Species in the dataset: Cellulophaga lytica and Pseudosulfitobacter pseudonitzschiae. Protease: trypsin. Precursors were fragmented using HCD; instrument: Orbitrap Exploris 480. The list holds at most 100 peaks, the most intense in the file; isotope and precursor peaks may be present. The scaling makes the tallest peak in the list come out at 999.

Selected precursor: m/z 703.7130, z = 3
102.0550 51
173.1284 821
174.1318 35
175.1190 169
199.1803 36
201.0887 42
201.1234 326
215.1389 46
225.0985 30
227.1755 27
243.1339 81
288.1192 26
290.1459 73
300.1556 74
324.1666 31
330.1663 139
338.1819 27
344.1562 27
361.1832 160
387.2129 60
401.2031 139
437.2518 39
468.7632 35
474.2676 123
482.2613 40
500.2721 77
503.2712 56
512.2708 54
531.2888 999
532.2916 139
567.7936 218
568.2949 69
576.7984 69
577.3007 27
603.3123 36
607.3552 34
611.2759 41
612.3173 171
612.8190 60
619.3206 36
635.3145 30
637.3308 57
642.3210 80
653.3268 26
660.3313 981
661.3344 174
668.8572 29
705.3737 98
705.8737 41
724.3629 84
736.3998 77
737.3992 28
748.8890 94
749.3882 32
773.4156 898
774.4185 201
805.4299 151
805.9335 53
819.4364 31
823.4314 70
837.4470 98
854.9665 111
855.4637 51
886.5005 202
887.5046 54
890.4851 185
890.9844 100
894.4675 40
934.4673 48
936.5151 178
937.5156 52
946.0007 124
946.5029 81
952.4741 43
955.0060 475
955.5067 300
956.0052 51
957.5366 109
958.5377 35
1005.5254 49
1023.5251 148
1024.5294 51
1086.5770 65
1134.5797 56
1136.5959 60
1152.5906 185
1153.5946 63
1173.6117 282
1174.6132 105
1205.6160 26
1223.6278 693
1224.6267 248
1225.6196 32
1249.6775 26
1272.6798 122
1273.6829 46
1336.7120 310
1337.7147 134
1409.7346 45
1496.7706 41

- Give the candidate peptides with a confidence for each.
  SIEAVLSHVSEAIIEGLADR (99%)

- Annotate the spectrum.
  102.0550,E immonium
173.1284,a_2
174.1318,a_2 isotope
175.1190,y_1
199.1803,II-CO internal
201.0887,EA internal
201.1234,b_2
215.1389,IE-CO internal
225.0985,SH internal
227.1755,II internal
243.1339,IE internal
288.1192,SEA internal
290.1459,y_2
300.1556,EAV internal
324.1666,SHV internal
330.1663,b_3
338.1819,LSH internal
344.1562,y_3-NH3
361.1832,y_3
387.2129,y_7 2+
401.2031,b_4
437.2518,VLSH internal
468.7632,b_9 2+
474.2676,y_4
482.2613,b_5-H2O
500.2721,b_5
503.2712,b_10-H2O 2+
531.2888,y_5
532.2916,y_5 isotope
567.7936,b_11-H2O 2+
568.2949,b_11-H2O 2+ isotope
576.7984,b_11 2+
577.3007,b_11 2+ isotope
603.3123,b_12-H2O 2+
612.3173,b_12 2+
612.8190,b_12 2+ isotope
642.3210,y_6-H2O
660.3313,y_6
661.3344,y_6 isotope
668.8572,b_13 2+
705.3737,y_13 2+
705.8737,y_13 2+ isotope
748.8890,y_14 2+
749.3882,y_14 2+ isotope
773.4156,y_7
774.4185,y_7 isotope
805.4299,y_15 2+
805.9335,y_15 2+ isotope
819.4364,b_8-H2O
837.4470,b_8
854.9665,y_16 2+
855.4637,y_16 2+ isotope
886.5005,y_8
887.5046,y_8 isotope
890.4851,y_17 2+
890.9844,y_17 2+ isotope
936.5151,b_9
937.5156,b_9 isotope
946.0007,y_18-H2O 2+
946.5029,y_18-H2O 2+ isotope
955.0060,y_18 2+
955.5067,y_18 2+ isotope
956.0052,y_18 2+ 2nd isotope
957.5366,y_9
958.5377,y_9 isotope
1086.5770,y_10
1134.5797,b_11-H2O
1152.5906,b_11
1153.5946,b_11 isotope
1173.6117,y_11
1174.6132,y_11 isotope
1205.6160,b_12-H2O
1223.6278,b_12
1224.6267,b_12 isotope
1225.6196,b_12 2nd isotope
1272.6798,y_12
1273.6829,y_12 isotope
1336.7120,b_13
1337.7147,b_13 isotope
1409.7346,y_13
1496.7706,y_14

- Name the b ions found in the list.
  b2, b3, b4, b5, b8, b9, b11, b12 and b13.

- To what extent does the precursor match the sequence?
  theoretical_mz=703.7111; error=+2.8 ppm.

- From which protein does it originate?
  Small ribosomal subunit protein uS2 (rpsB, F0RC28, Cellulophaga lytica), residues 210 to 229.

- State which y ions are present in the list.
  y1, y2, y3, y4, y5, y6, y7, y8, y9, y10, y11, y12, y13, y14, y15, y16, y17 and y18.